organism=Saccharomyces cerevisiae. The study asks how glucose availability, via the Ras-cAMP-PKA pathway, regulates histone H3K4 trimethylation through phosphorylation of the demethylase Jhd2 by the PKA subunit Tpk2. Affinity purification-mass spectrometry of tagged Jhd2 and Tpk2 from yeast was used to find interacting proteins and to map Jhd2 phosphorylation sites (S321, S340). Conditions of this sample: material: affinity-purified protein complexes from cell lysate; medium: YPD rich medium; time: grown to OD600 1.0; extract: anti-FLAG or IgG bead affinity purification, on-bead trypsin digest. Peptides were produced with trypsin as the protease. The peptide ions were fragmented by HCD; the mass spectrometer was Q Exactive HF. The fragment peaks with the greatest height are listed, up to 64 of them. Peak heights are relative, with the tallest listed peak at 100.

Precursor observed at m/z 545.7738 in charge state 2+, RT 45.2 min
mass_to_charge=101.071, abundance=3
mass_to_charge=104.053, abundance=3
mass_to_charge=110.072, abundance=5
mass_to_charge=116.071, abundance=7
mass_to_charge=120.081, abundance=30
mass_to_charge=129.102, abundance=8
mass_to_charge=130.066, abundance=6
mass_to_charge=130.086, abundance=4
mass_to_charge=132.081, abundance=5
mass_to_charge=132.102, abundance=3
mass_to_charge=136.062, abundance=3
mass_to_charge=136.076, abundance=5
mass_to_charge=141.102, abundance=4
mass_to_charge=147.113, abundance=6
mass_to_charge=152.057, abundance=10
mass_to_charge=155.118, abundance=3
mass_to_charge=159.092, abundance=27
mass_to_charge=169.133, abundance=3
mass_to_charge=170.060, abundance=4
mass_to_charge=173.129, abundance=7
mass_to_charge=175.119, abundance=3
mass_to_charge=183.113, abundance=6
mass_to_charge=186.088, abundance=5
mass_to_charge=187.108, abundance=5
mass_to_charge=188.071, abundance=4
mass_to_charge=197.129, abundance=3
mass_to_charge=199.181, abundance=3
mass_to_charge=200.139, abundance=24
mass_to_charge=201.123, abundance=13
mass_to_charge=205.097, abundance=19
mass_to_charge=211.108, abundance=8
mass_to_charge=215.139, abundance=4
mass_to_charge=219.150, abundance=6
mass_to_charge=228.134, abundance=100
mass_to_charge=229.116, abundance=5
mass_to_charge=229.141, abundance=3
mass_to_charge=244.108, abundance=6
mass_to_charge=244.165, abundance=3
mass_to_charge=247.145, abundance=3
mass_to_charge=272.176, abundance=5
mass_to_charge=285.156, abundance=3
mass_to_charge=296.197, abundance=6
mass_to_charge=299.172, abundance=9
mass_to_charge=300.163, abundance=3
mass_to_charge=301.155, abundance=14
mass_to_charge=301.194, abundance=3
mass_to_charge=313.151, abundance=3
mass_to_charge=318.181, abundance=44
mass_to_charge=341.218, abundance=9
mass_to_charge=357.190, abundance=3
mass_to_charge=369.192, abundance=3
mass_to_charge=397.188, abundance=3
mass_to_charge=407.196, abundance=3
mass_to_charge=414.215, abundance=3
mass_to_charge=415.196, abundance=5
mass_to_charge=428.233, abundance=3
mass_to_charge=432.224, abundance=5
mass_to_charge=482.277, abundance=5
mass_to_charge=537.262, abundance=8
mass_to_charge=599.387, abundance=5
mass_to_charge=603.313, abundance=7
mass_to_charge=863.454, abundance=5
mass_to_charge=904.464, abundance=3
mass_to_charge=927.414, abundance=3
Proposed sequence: WGLMPVMEK [90%]
Mods: none
Calculated mass: 1089.5351 Da
Share of listed intensity explained: 15%
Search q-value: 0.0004
Species: Saccharomyces cerevisiae
Neutral mass: 1089.533 Da
What each peak is:
immonium M 104.05
y1-H2O+ 129.10
y1-NH3+ 130.09
y1+ 147.11
immonium W 159.09
b2+ 244.11
b3+ 357.19
y3+ 407.20
precursor-NH3++ 537.26
y5+ 603.31
y8+ 904.46